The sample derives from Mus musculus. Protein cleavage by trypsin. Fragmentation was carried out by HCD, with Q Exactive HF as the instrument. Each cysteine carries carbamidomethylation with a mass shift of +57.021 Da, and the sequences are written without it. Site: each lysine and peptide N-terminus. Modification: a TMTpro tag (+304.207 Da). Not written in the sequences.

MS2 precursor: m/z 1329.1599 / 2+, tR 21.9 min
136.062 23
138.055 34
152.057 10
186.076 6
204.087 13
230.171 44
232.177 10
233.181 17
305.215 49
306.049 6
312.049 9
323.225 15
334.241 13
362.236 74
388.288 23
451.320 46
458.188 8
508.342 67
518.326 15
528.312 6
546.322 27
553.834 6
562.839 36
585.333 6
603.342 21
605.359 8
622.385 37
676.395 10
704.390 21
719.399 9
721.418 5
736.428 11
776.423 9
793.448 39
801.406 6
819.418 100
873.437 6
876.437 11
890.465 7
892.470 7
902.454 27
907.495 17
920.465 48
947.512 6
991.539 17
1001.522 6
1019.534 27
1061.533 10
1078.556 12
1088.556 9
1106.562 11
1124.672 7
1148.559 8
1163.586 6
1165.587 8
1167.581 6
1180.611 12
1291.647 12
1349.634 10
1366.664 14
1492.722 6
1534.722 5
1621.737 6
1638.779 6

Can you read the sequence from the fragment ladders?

Precursor (2+) at m/z 1329.1599: neutral mass 2656.305 Da.

y ladder (C-terminus first), start = water + proton (19.018):
y1 451.320: +432.302 = K(+304.21)
y2 508.342: +57.022 = G
y3 622.385: +114.043 = N
y4 736.428: +114.043 = N
y5 793.448: +57.020 = G
y6 907.495: +114.047 = N
y8 1078.556: +171.061 = tentatively G + N, order unknown
y9 1165.587: +87.031 = S
y11 1366.664: +201.077 = tentatively N + S, order unknown
y(n) 1638.779: +272.115 = a stretch of undetermined residues
Remaining mass between the last y ion and MH+: 1018.53 = a stretch of undetermined residues

Start at 1.007 (a proton) and follow the b series from the N-terminus:
b1 362.236: +361.229 = G with the terminal +304.21
b3 546.322: +184.086 = tentatively P + S, order unknown
b4 603.342: +57.020 = G
b5 704.390: +101.048 = T
b6 819.418: +115.028 = D
b7 920.465: +101.047 = T
b8 1019.534: +99.069 = V
b9 1106.562: +87.028 = S
b10 1163.586: +57.024 = G
b11 1291.647: +128.061 = Q
b13 1492.722: +201.075 = tentatively N + S, order unknown

From these steps alone: G(184.086 Da)GTDTVSGQ(201.075 Da)S(171.061 Da)NGNNGK.

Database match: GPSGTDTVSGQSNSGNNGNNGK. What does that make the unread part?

Gap 184.086 -> PS (184.085)
Gap 201.075 -> SN (201.075)
Gap 171.061 -> GN (171.064)
The peptide's calculated mass is 2656.293 Da.

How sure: 99%
Fragment matches: 451.320 = y1, 508.342 = y2, 622.385 = y3, 736.428 = y4, 793.448 = y5, 907.495 = y6, 1078.556 = y8, 1165.587 = y9, 1366.664 = y11, 1638.779 = y14, 362.236 = b1, 546.322 = b3, 603.342 = b4, 704.390 = b5, 819.418 = b6, 920.465 = b7, 1019.534 = b8, 1106.562 = b9, 1163.586 = b10, 1291.647 = b11, 1492.722 = b13, 605.359 = y3-NH3, 719.399 = y4-NH3, 776.423 = y5-NH3, 890.465 = y6-NH3, 1061.533 = y8-NH3, 1349.634 = y11-NH3, 1534.722 = y13-NH3, 1621.737 = y14-NH3, 528.312 = b3-H2O, 585.333 = b4-H2O, 801.406 = b6-H2O, 902.454 = b7-H2O, 1001.522 = b8-H2O, 1088.556 = b9-H2O, 334.241 = a1, 518.326 = a3, 676.395 = a5, 892.470 = a7, 991.539 = a8, 458.188 = int(PSGTD), 305.215 = intact tag